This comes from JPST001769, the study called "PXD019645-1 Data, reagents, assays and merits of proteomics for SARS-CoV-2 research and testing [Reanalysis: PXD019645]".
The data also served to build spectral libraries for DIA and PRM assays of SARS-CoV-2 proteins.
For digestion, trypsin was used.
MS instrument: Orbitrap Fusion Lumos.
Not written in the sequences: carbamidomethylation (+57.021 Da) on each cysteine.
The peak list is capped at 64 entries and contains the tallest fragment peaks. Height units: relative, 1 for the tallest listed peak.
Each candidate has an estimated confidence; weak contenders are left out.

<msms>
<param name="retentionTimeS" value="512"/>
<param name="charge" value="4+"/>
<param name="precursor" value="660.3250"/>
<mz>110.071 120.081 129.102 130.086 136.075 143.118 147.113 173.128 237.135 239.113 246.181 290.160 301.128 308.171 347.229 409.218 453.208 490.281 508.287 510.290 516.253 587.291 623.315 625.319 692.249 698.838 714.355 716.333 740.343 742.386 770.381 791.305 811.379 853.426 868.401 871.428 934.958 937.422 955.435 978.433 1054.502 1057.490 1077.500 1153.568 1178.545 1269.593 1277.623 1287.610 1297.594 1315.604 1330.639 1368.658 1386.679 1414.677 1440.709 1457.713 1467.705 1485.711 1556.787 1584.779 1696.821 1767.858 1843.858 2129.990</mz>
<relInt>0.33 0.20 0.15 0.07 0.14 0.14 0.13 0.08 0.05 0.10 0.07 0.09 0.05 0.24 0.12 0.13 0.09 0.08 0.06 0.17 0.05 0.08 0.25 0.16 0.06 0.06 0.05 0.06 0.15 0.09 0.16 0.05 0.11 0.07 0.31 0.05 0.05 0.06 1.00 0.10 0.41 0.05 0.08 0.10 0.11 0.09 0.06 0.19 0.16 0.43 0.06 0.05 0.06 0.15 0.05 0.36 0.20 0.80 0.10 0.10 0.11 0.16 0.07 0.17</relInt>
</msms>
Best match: AVHTVDFTADKYHVVSGADDYTVK (high, 99%)
PTMs: none
Molecular formula: C118H176N30O39
Calculated mass: 2637.2711 Da
Share of listed intensity explained: 76%
Bond coverage: 19 of 23
Order taken from the database: A1-H3, K11-H13
Labelled peaks: 147.113 y1 +K; 246.181 y2 +V; 347.229 y3 +T; 510.290 y4 +Y; 625.319 y5 +D; 740.343 y6 +D; 811.379 y7 +A; 868.401 y8 +G; 955.435 y9 +S; 1054.502 y10 +V; 1153.568 y11 +V; 1696.821 y15; 1767.858 y16 +A; 934.958 y17 2+ +T; 308.171 b3 +AVH; 409.218 b4 +T; 508.287 b5 +V; 623.315 b6 +D; 770.381 b7 +F; 871.428 b8 +T; 1057.490 b10 +AD; 1485.711 b13 +KYH; 1584.779 b14 +V; 129.102 y1-H2O; 130.086 y1-NH3; 937.422 y9-H2O; 290.160 b3-H2O; 490.281 b5-H2O; 853.426 b8-H2O; 1330.639 b12-H2O; 1467.705 b13-H2O; 143.118 a2; 742.386 a7; 1457.713 a13; 1556.787 a14; 237.135 VH internal; 239.113 HT internal; 301.128 YH internal; 453.208 HTVD internal; 110.071 imm. H; 120.081 imm. F; 136.075 imm. Y